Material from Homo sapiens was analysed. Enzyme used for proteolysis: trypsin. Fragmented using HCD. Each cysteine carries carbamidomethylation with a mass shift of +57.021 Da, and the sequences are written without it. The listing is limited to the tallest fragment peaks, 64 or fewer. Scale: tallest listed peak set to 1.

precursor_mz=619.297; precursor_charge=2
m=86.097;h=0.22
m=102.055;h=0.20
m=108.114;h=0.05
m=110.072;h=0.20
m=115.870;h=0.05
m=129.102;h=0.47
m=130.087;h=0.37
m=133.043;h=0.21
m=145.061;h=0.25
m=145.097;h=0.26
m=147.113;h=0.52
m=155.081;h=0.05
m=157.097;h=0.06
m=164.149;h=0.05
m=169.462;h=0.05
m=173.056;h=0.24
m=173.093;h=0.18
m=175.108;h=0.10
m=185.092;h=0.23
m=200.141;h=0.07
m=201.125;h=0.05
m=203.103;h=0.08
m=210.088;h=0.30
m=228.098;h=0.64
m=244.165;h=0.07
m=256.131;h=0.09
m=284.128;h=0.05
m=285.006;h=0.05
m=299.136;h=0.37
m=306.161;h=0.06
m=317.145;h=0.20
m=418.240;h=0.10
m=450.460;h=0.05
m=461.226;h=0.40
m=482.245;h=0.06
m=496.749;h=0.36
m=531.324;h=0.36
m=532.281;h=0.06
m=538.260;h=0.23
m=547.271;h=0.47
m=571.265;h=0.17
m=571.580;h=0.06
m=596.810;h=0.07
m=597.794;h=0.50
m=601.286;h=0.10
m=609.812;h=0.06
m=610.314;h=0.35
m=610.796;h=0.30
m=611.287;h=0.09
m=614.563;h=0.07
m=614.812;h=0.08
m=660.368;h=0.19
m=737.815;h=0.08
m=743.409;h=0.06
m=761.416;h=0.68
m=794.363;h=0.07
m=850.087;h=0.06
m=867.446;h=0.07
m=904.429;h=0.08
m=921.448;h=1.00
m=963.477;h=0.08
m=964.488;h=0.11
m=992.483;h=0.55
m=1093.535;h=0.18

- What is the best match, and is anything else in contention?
  1. (+43.01)-TTACTELRDK, very high

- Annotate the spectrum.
    921.448 y_7
  761.416 y_6
  228.098 b_2-H2O
  992.483 y_8
  147.113 y_1
  547.271 y_9++
  129.102 y_1-H2O
  461.226 y_7++
  130.087 y_1-NH3
  299.136 b_3-H2O
  496.749 y_8++
  531.324 y_4
  145.097 internal TA-CO
  145.061 b_1
  538.260 y_9-H2O++
  86.097 imm L/I
  133.043 imm C(cam)
  317.145 b_3
  102.055 imm E
  660.368 y_5
  1093.535 y_9
  173.093 internal TA
  418.240 y_3
  904.429 y_7-NH3
  743.409 y_6-H2O
  155.081 internal TA-H2O

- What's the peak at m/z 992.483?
  m/z 992.483 represents y_8, namely the last 8 residues (ACTELRDK), charge 1+.

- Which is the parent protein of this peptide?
  ATPase family AAA domain-containing protein 2 (ATAD2, Q6PL18), residues 1258 to 1267.

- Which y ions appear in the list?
  y1, y3, y4, y5, y6, y7, y8 and y9.

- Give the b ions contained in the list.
  b1 and b3.